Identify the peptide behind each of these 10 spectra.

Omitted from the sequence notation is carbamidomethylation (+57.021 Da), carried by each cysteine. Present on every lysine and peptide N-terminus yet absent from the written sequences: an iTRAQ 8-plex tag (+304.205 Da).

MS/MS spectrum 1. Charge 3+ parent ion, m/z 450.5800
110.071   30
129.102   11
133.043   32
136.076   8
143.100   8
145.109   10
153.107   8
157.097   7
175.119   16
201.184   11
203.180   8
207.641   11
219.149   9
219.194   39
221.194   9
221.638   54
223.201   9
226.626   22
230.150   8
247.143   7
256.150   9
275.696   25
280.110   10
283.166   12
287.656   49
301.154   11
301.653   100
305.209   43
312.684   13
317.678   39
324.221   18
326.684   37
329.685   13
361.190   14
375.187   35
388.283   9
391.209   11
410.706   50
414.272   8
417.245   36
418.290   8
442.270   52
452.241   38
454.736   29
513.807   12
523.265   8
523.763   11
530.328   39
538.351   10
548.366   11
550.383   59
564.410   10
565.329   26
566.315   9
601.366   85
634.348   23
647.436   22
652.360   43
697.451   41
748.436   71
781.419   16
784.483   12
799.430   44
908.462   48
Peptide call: HCFAILER
Confidence: firm
Close rivals: none
Theoretical neutral mass: 1348.7228 Da
Explained intensity: 46%
Backbone bonds with an ion: 6 of 7
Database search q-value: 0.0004
Species: Phaeodactylum tricornutum
Neutral mass: 1348.718 Da
Labelled peaks: 301.653 [b2^2], 601.366 [y5], 748.436 [y6], 221.638 [b1^2], 442.270 [b1], 410.706 [b4^2], 908.462 [y7], 305.209 [whole tag], 530.328 [y4], 417.245 [y3], 375.187 [b3^2], 133.043 [imm. C(cam)], 110.071 [imm. H], 454.736 [y7^2], 175.119 [y1], 414.272 [a1]

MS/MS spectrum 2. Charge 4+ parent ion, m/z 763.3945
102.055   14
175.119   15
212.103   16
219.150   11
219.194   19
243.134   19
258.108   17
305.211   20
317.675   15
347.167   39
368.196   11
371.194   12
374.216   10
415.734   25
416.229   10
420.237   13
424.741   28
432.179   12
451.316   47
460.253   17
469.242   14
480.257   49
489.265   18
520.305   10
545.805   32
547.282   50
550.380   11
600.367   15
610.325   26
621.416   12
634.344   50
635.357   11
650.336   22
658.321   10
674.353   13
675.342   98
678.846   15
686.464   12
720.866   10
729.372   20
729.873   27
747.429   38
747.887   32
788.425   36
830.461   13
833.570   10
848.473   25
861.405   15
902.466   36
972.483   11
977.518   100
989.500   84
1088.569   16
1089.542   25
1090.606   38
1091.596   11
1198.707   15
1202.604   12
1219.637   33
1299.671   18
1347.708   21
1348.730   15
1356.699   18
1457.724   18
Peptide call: TNNLTELEQFVTGPNVSNIQSIGDR
Confidence: firm
Close rivals: none
Theoretical neutral mass: 3049.5623 Da
Explained intensity: 65%
Backbone bonds with an ion: 21 of 24
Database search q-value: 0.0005
Species: Phaeodactylum tricornutum
Neutral mass: 3049.549 Da
Labelled peaks: 977.518 [b6], 675.342 [y6], 989.500 [y9], 634.344 [b3], 547.282 [y5], 347.167 [y3], 747.429 [b4], 1090.606 [b7], 788.425 [y7], 902.466 [y8], 1219.637 [b8], 729.873 [y14^2 isotope], 848.473 [b5], 650.336 [y12^2], 1347.708 [b9], 729.372 [y14^2], 305.211 [whole tag], 243.134 [internal EL], 1356.699 [y13], 1299.671 [y12], 1457.724 [y14], 258.108 [internal EQ], 460.253 [y4], 1088.569 [y10], 212.103 [internal PN], 678.846 [y13^2], 175.119 [y1], 102.055 [imm. E], 830.461 [b5-H2O], 371.194 [internal LEQ], 1202.604 [y11], 972.483 [y9-NH3], 658.321 [y6-NH3], 720.866 [y14-NH3^2], 520.305 [b2]

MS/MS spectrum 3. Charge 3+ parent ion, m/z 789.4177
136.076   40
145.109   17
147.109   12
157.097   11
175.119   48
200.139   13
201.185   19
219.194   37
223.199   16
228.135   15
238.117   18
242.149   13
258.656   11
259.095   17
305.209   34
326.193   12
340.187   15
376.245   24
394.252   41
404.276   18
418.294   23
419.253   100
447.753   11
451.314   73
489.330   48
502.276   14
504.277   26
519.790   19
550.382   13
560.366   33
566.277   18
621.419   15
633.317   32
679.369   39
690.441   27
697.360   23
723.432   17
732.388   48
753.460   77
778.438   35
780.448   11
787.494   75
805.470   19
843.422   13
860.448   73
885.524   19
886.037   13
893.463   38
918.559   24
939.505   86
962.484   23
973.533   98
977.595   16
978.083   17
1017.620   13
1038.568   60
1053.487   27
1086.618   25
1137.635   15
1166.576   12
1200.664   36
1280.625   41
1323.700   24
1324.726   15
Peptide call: NPYVDCLNILQVETLDR
Confidence: firm
Close rivals: none
Theoretical neutral mass: 2365.2255 Da
Explained intensity: 38%
Backbone bonds with an ion: 13 of 16
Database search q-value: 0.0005
Species: Phaeodactylum tricornutum
Neutral mass: 2365.231 Da
Labelled peaks: 419.253 [b1], 973.533 [y8], 860.448 [y7], 732.388 [y6], 175.119 [y1], 1280.625 [b8], 136.076 [imm. Y], 679.369 [b3], 893.463 [b5], 1200.664 [y10], 778.438 [b4], 633.317 [y5], 1053.487 [b6], 504.277 [y4], 1086.618 [y9], 843.422 [y7-NH3], 1166.576 [b7]

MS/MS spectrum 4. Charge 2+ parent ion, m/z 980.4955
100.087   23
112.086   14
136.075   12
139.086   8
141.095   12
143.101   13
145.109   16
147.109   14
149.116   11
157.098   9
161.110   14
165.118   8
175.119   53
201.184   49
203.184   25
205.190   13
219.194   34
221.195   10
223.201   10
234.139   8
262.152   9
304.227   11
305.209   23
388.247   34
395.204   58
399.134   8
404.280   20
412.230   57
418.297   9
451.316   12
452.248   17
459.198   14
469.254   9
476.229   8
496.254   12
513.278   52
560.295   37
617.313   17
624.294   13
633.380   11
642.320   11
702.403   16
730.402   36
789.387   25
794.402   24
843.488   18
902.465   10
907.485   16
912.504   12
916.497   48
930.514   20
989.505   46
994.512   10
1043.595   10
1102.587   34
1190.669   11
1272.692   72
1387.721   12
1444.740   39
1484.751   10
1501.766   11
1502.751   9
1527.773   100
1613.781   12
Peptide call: M[Oxidation]GDGLISIFETPGM[Oxidation]R
Confidence: good
Close rivals: none
Theoretical neutral mass: 1958.9748 Da
Explained intensity: 46%
Backbone bonds with an ion: 7 of 14
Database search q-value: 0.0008
Species: Phaeodactylum tricornutum
Neutral mass: 1958.976 Da
Labelled peaks: 1272.692 [y12-CH4SO], 412.230 [y4-CH4SO], 175.119 [y1], 513.278 [y5-CH4SO], 989.505 [y9-CH4SO], 1444.740 [y14-CH4SO], 560.295 [b3-CH4SO], 730.402 [b5-CH4SO], 1102.587 [y10-CH4SO], 789.387 [y7-CH4SO], 794.402 [b5], 930.514 [b7-CH4SO], 843.488 [b6-CH4SO], 452.248 [b1], 907.485 [b6], 112.086 [imm. R-NH3], 459.198 [y4-NH3], 624.294 [b3], 1387.721 [y13-CH4SO], 642.320 [y6-CH4SO], 1190.669 [b9-CH4SO], 1484.751 [b11], 994.512 [b7], 476.229 [y4]

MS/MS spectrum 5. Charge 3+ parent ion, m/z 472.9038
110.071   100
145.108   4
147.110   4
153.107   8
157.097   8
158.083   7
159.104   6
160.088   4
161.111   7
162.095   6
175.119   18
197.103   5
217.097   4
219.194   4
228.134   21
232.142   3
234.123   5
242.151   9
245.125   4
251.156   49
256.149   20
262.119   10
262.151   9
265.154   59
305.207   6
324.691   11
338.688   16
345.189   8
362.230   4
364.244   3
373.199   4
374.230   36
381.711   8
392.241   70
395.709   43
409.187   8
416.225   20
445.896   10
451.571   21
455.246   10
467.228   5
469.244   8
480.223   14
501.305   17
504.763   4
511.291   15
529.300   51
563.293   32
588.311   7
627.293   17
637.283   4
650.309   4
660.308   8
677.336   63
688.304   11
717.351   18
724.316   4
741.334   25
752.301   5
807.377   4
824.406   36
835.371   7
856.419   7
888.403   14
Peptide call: SHFNFAM[Oxidation]SR
Confidence: firm
Close rivals: none
Theoretical neutral mass: 1415.6923 Da
Explained intensity: 70%
Backbone bonds with an ion: 8 of 8
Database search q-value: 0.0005
Species: Phaeodactylum tricornutum
Neutral mass: 1415.690 Da
Labelled peaks: 110.071 [imm. H], 392.241 [b1], 677.336 [y6-CH4SO], 265.154 [b2^2], 529.300 [b2], 395.709 [b4^2], 824.406 [y7-CH4SO], 563.293 [y5-CH4SO], 741.334 [y6], 451.571 [precursor-CH4SO^3], 416.225 [y4-CH4SO], 256.149 [b2-H2O^2], 175.119 [y1], 501.305 [a2], 627.293 [y5], 338.688 [b3^2], 511.291 [b2-H2O], 480.223 [y4], 888.403 [y7], 262.119 [internal FN], 262.151 [y2], 469.244 [b5^2], 409.187 [y3], 345.189 [y3-CH4SO], 467.228 [precursor-NH3^3], 234.123 [internal FN-CO], 245.125 [y2-NH3], 724.316 [y6-NH3], 504.763 [b6^2], 364.244 [a1]

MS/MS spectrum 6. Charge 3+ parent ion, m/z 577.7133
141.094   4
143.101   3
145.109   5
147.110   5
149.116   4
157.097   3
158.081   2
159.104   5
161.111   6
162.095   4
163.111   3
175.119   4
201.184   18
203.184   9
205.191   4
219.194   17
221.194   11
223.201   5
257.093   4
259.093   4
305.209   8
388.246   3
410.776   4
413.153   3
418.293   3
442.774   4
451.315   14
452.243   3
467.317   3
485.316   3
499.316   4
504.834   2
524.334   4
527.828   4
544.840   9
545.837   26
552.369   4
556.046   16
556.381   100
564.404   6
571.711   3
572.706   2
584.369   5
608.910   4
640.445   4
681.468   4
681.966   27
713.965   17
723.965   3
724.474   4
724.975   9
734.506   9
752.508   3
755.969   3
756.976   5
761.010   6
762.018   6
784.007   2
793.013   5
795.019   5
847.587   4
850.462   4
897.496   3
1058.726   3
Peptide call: M[Oxidation]KLGLLK
Confidence: good
Close rivals: none
Theoretical neutral mass: 1730.1256 Da
Explained intensity: 35%
Backbone bonds with an ion: 6 of 6
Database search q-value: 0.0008
Species: Phaeodactylum tricornutum
Neutral mass: 1730.118 Da
Labelled peaks: 556.381 [precursor-CH4SO^3], 451.315 [y1], 734.506 [y4], 305.209 [whole tag], 564.404 [y2], 584.369 [b5^2], 442.774 [b2^2], 499.316 [b3^2], 640.445 [y6^2], 527.828 [b4^2], 847.587 [y5], 452.243 [b1], 571.711 [precursor-H2O^3]

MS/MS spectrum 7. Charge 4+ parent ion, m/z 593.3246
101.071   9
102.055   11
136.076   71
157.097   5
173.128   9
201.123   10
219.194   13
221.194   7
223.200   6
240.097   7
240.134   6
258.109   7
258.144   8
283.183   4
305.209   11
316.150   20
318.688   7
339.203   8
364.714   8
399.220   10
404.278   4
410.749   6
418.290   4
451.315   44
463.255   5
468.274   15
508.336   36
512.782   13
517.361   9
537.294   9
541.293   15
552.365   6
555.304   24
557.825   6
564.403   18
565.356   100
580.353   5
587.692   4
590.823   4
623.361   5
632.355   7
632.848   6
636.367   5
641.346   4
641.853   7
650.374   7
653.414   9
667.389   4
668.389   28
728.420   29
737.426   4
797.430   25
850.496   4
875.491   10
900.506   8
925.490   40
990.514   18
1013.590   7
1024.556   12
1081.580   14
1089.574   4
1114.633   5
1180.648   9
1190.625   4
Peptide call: YSIEQVGVTVDFYGGK
Confidence: firm
Close rivals: none
Theoretical neutral mass: 2369.2728 Da
Explained intensity: 73%
Backbone bonds with an ion: 15 of 15
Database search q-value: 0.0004
Species: Phaeodactylum tricornutum
Neutral mass: 2369.269 Da
Labelled peaks: 565.356 [y3], 136.076 [imm. Y], 451.315 [y1], 925.490 [b5], 508.336 [y2], 728.420 [y4], 668.389 [b3], 797.430 [b4], 555.304 [b2], 316.150 [internal TVD], 990.514 [y6], 468.274 [b1], 1081.580 [b7], 1024.556 [b6], 305.209 [whole tag], 102.055 [imm. E], 875.491 [y5], 201.123 [internal SI], 537.294 [b2-H2O], 173.128 [internal SI-CO], 101.071 [imm. Q], 1180.648 [b8], 364.714 [y4^2], 258.144 [internal GVT], 650.374 [b3-H2O], 240.097 [internal EQ-H2O], 258.109 [internal EQ], 240.134 [internal GVT-H2O], 157.097 [internal VG], 283.183 [y3^2], 1089.574 [y7], 1190.625 [y8]

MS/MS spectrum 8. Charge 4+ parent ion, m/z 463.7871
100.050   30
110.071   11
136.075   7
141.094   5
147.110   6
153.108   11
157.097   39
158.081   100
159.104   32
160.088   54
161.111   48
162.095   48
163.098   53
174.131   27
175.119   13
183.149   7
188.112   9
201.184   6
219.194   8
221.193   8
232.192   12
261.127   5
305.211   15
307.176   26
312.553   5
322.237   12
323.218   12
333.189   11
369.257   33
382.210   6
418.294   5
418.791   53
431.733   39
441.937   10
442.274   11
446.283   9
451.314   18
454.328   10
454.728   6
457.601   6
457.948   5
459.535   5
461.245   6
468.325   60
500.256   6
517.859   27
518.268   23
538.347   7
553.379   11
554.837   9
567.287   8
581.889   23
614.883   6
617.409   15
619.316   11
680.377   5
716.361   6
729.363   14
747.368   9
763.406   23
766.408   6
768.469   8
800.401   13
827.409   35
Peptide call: KVVVAGATGQTGR
Confidence: firm
Close rivals: none
Theoretical neutral mass: 1851.1152 Da
Explained intensity: 30%
Backbone bonds with an ion: 11 of 12
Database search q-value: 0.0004
Species: Phaeodactylum tricornutum
Neutral mass: 1851.119 Da
Labelled peaks: 468.325 [b3^2], 418.791 [b2^2], 369.257 [b1^2], 517.859 [b4^2], 581.889 [b6^2], 518.268 [y5], 305.211 [whole tag], 617.409 [b7^2], 729.363 [y8-H2O], 175.119 [y1], 800.401 [y9-H2O], 333.189 [y3], 553.379 [b5^2], 619.316 [y6], 747.368 [y8], 500.256 [y5-H2O], 461.245 [y4], 459.535 [precursor-NH3^4]

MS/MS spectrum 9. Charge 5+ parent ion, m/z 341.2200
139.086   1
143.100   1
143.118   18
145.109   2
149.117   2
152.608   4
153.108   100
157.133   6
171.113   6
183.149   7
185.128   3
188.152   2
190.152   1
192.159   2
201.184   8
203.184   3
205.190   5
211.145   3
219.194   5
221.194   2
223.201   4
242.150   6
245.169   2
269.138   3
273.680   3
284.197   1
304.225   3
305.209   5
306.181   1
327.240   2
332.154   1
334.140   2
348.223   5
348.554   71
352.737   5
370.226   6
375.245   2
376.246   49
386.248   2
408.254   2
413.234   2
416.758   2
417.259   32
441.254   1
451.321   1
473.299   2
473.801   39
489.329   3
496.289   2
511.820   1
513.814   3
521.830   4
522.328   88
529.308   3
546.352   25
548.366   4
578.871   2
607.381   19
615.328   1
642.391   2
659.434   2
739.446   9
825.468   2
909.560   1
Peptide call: ALGLPLERPK
Confidence: firm
Close rivals: none
Theoretical neutral mass: 1701.0762 Da
Explained intensity: 64%
Backbone bonds with an ion: 9 of 9
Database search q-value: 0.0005
Species: Phaeodactylum tricornutum
Neutral mass: 1701.064 Da
Labelled peaks: 522.328 [y6^2], 348.554 [y6^3], 376.246 [b1], 473.801 [y5^2], 417.259 [y4^2], 546.352 [b3], 607.381 [y8^2], 143.118 [internal LG-CO], 183.149 [internal LP-CO], 171.113 [internal LG], 305.209 [whole tag], 352.737 [y3^2], 548.366 [y2], 489.329 [b2], 211.145 [internal LP], 513.814 [y6-NH3^2], 578.871 [y7^2], 659.434 [b4], 408.254 [y4-H2O^2], 496.289 [internal PLER], 386.248 [y7^3], 284.197 [internal LGL], 451.321 [y1]

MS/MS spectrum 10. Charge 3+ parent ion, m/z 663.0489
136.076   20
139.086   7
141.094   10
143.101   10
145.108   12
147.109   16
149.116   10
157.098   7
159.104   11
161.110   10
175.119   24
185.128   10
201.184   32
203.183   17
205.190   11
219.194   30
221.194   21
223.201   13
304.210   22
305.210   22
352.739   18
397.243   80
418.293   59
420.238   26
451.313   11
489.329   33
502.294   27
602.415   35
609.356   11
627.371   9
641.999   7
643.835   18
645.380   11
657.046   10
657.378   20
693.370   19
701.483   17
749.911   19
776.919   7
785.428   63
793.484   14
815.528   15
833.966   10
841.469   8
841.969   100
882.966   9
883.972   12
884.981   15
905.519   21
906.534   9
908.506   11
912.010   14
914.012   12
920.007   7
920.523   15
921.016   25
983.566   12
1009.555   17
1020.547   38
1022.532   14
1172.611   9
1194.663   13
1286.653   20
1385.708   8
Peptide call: IALVNYTDGEKR
Confidence: firm
Close rivals: none
Theoretical neutral mass: 1986.1359 Da
Explained intensity: 47%
Backbone bonds with an ion: 10 of 11
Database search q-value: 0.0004
Species: Phaeodactylum tricornutum
Neutral mass: 1986.125 Da
Labelled peaks: 397.243 [y4^2], 785.428 [y11^2], 418.293 [b1], 602.415 [b3], 489.329 [b2], 175.119 [y1], 305.210 [whole tag], 304.210 [y2^2], 136.076 [imm. Y], 1286.653 [y8], 657.378 [precursor-NH3^3], 749.911 [y10^2], 693.370 [y9^2], 643.835 [y8^2], 701.483 [b4], 1009.555 [y6], 815.528 [b5], 793.484 [y4], 1194.663 [b8], 908.506 [y5], 185.128 [internal AL], 657.046 [precursor-H2O^3], 1172.611 [y7], 1385.708 [y9], 776.919 [y11-NH3^2]

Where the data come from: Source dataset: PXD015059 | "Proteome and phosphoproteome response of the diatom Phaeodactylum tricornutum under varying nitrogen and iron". The sample was prepared from Phaeodactylum tricornutum. The diatom Phaeodactylum tricornutum was grown under varying iron levels over a diel cycle, or under short-term nitrogen changes with different nitrogen sources. The proteome and phosphoproteome were profiled with iTRAQ labelling to find phosphorylation changes tied to nutrient status. The proteins had been digested by trypsin. MS used: LTQ Orbitrap Velos.